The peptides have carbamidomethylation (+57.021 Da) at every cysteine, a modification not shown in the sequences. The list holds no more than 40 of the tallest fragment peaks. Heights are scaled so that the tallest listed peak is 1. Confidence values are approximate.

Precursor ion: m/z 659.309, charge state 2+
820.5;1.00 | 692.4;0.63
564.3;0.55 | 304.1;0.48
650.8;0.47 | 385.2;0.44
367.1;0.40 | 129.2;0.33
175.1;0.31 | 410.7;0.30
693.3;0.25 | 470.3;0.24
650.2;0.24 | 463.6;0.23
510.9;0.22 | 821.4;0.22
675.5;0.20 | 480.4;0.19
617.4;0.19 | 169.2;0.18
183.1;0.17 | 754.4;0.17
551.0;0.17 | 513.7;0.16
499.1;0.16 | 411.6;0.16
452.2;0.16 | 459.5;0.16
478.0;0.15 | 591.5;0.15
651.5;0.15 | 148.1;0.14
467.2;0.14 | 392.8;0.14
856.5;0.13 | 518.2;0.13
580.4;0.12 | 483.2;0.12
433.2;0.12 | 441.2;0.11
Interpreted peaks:
m/z 175.1: y1
m/z 183.1: b2
m/z 304.1: y2
m/z 367.1: b4-18
m/z 385.2: b4
m/z 410.7: y6^2
m/z 433.2: y3
m/z 467.2: y7^2
m/z 470.3: a5
m/z 510.9: y8^2
m/z 564.3: y4
m/z 692.4: y5
m/z 693.3: y5 isotope
m/z 754.4: b7
m/z 820.5: y6
m/z 821.4: y6 isotope
Top candidate: (pyro)-QADSIKQMEER, probability 0.99
Modifications: cyclisation to pyroglutamate on the N-terminus | Chemical formula: C53H88N16O21S | Cleavages seen: 9 of 10 | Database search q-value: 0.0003 | Precursor neutral mass: 1316.603 Da | Residues whose order the peaks leave open: Q1-A2

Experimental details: In terms of species, the sample is from Methylorubrum extorquens PA1. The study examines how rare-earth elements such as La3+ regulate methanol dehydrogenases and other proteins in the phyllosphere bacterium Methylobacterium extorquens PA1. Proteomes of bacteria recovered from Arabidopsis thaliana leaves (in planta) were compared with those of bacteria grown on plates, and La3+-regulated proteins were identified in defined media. Sample conditions: strain: PA1; material: bacterial cells. Cleavage enzyme: trypsin. Mass spectrometer Orbitrap Fusion, fragmentation HCD. MS2 resolution: low (0.5 m/z tolerance).